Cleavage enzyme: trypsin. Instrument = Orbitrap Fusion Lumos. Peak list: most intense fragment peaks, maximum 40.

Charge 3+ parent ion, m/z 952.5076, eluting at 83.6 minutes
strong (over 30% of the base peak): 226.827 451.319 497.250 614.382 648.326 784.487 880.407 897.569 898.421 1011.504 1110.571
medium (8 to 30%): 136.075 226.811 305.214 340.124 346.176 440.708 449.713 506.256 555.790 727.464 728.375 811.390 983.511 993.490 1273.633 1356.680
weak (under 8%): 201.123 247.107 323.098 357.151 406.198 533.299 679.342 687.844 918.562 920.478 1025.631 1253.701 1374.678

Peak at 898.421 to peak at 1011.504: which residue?
The gap amounts to 113.083; the matching residue is leucine or isoleucine (L/I) at residue mass 113.084.

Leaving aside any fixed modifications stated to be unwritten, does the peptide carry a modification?
Yes. Mods: a TMTpro tag on the N-terminus and a TMTpro tag on K19.

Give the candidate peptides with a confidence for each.
(+304.21)-NNDYSLVYTVENNQLGLYK(+304.21)
Estimated confidence: 0.99

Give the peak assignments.
imm. Y at 136.075 | int(SL) at 201.123 | cleaved tag at 305.214 | int(NNQ) at 357.151 | y1 at 451.319 | b2 at 533.299 | y2 at 614.382 | b3 at 648.326 | y3 at 727.464 | y4 at 784.487 | b4 at 811.390 | b5-18 at 880.407 | y5 at 897.569 | b5 at 898.421 | a6 at 983.511 | b6-18 at 993.490 | b6 at 1011.504 | y6 at 1025.631 | b7 at 1110.571 | b8 at 1273.633 | b9-18 at 1356.680 | b9 at 1374.678

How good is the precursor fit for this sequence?
The deviation from the calculated m/z of 952.5072 is +0.4 ppm.